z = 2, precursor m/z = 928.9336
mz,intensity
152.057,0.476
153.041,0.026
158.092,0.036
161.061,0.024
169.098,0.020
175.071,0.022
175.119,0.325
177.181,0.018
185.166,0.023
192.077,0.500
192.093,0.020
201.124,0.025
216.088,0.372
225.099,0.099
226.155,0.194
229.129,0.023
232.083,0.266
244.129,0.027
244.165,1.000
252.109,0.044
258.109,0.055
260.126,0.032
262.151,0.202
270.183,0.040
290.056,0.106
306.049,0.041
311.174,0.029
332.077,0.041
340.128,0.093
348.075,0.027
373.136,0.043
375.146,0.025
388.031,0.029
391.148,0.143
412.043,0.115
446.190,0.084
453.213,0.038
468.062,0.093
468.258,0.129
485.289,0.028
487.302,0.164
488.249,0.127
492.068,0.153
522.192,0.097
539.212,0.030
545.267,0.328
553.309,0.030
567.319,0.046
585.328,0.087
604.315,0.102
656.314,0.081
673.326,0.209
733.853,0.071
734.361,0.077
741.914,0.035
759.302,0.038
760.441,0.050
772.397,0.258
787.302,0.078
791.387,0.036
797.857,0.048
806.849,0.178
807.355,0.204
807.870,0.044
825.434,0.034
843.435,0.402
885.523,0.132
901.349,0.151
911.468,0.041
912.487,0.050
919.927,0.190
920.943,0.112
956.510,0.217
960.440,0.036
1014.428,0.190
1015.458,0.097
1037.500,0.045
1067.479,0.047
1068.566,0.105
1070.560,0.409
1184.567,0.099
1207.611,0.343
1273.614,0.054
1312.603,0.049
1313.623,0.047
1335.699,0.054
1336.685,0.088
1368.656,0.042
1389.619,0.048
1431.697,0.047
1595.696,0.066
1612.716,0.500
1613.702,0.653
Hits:
1. SSTDMQHNIAVQGPESR (prob. 0.99)
Modified residues: none; Elemental formula: C74H121N25O29S; Precursor error: +2.4 ppm; Bond coverage: 14 of 16; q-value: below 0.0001; Protein: Trimethylamine-oxide aldolase (tdm, Q5LT52); Location: 546-562
Interpreted peaks:
175.119 → y1
262.151 → y2
488.249 → y4
545.267 → y5
673.326 → y6
772.397 → y7
843.435 → y8
956.510 → y9
1070.560 → y10
1207.611 → y11
604.315 → y11^2
1335.699 → y12
733.853 → y13^2
791.387 → y14^2
175.071 → b2
391.148 → b4
522.192 → b5
787.302 → b7
901.349 → b8
1014.428 → b9
1312.603 → b12
1595.696 → b15
158.092 → y1-NH3
825.434 → y8-H2O
258.109 → b3-H2O
373.136 → b4-H2O
1067.479 → b10-H2O
919.927 → precursor-H2O^2
734.361 → y13^2 isotope

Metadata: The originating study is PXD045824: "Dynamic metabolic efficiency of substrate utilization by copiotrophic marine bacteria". Organisms in this study: Alteromonas macleodii and Ruegeria pomeroyi DSS-3. The sample: strain: DSS-3; material: cells; medium: glucose + acetate. Digestion enzyme: trypsin. The measurements were made on Orbitrap Fusion.